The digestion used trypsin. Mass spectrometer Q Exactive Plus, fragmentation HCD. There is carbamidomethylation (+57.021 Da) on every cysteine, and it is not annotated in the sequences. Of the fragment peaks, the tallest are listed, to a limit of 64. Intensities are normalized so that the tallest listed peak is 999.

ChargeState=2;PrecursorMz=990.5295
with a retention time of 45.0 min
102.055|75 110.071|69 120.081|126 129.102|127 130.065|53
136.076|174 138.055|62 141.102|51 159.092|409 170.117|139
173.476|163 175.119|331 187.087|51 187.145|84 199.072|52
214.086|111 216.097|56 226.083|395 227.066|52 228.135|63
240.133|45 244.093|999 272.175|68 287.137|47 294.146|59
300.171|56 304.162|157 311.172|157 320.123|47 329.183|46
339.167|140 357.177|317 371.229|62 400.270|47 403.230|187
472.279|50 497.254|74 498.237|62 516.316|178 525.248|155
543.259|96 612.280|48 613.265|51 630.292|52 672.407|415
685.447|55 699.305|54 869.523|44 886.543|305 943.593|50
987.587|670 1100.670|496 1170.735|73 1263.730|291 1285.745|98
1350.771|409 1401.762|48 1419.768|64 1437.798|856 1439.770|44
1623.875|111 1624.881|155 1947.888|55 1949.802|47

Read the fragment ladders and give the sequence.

The precursor, m/z 990.5295 with charge state 2+, has neutral mass 1979.044 Da.

The y series is read from the C-terminus and starts from water plus a proton (19.018):
y1 175.119: +156.101 = R
y2 304.162: +129.043 = E
y3 403.230: +99.068 = V
y4 516.316: +113.086 = L/I
y(n) 672.407: +156.091 = maybe R, or G + V; order not shown
y(n) 886.543: +214.136 = maybe L/I + T; order not shown
y(n) 987.587: +101.044 = T
y(n) 1100.670: +113.083 = L/I
y(n) 1263.730: +163.060 = Y
y(n) 1350.771: +87.041 = S
y(n) 1437.798: +87.027 = S
y(n) 1623.875: +186.077 = W
The whole peptide (MH+) lies 356.18 above the last y ion, matching an unassigned stretch

b ladder from the N-terminus, baseline proton = 1.007:
b2 244.093: +243.086 = maybe D + Q, or E + N, or G + W; order not shown
b3 357.177: +113.084 = L/I
b4 543.259: +186.082 = W
b5 630.292: +87.033 = S

From these steps alone: [243.086]LWSSYLT[214.136][156.091]LVER. L stands for leucine or isoleucine, which have the same mass.

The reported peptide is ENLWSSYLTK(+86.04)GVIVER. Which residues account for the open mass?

243.086 Da is EN, whose residues add up to 243.086.
214.136 Da is K(+86.04), whose residues add up to 214.132.
156.091 Da is GV, whose residues add up to 156.090.
Peptide mass: 1979.036 Da (calculated).

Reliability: 0.90
Ion assignments: 102.055 a1, 136.076 immonium Y, 159.092 immonium W, 175.119 y1, 216.097 a2, 226.083 b2-H2O, 227.066 b2-NH3, 228.135 internal NL, 244.093 b2, 272.175 internal LW-CO, 287.137 y2-NH3, 300.171 internal LW, 304.162 y2, 329.183 a3, 339.167 b3-H2O, 357.177 b3, 371.229 internal K(+86.04)GV, 403.230 y3, 472.279 internal TK(+86.04)GV, 516.316 y4, 525.248 b4-H2O, 543.259 b4, 612.280 b5-H2O, 613.265 b5-NH3, 630.292 b5, 672.407 y6, 699.305 b6-H2O, 886.543 y7, 987.587 y8, 1100.670 y9, 1263.730 y10, 1350.771 y11, 1437.798 y12, 1623.875 y13, 1624.881 y13 isotope